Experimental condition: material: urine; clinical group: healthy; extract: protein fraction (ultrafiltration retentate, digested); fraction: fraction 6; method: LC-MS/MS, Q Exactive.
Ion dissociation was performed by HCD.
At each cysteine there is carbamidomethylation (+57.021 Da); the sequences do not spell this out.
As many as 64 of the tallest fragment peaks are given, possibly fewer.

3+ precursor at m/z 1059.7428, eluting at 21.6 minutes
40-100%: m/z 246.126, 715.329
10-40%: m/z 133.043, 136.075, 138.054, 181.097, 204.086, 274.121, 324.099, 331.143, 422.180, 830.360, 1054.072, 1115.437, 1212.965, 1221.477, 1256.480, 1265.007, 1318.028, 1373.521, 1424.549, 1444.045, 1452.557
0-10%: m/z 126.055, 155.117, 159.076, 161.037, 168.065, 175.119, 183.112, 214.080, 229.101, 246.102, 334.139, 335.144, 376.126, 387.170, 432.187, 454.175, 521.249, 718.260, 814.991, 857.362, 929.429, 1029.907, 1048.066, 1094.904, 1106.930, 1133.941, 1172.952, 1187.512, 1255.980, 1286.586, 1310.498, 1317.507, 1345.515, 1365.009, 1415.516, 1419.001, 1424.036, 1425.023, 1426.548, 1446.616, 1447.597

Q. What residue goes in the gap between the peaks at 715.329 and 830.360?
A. The step is 115.031; aspartate (D) has residue mass 115.027 and matches it.

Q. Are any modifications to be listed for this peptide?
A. The answer is no.

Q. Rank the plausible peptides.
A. CLGTGCSPDNGGCEHECVEEVDGHVSCR [secure, 99%]

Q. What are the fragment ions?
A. 133.043 a1, 159.076 int GT, 175.119 y1, 246.126 a2, 274.121 b2, 331.143 b3, 376.126 int GTGC, 422.180 y3, 432.187 b4, 521.249 y4, 715.329 y6, 718.260 b7-18, 830.360 y7, 929.429 y8, 1029.907 y17^2+, 1054.072 parent-17^3+, 1106.930 y19-17^2+, 1115.437 y19^2+, 1172.952 y20^2+, 1187.512 y10, 1212.965 y21-17^2+, 1221.477 y21^2+, 1255.980 y22-18^2+, 1256.480 y22-17^2+, 1265.007 y22^2+, 1286.586 y11, 1365.009 y24-17^2+, 1373.521 y24^2+, 1424.036 y25^2+, 1444.045 y26-17^2+, 1446.616 y12, 1452.557 y26^2+

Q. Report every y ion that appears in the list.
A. y1, y3, y4, y6, y7, y8, y10, y11, y12, y17, y19, y20, y21, y22, y24, y25 and y26.

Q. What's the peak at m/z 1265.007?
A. It is y22^2+ at m/z 1265.007: the last 22 residues (SPDNGGCEHECVEEVDGHVSCR), charge 2+.

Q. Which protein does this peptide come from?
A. Endosialin (CD248, Q9HCU0), residues 230 to 257.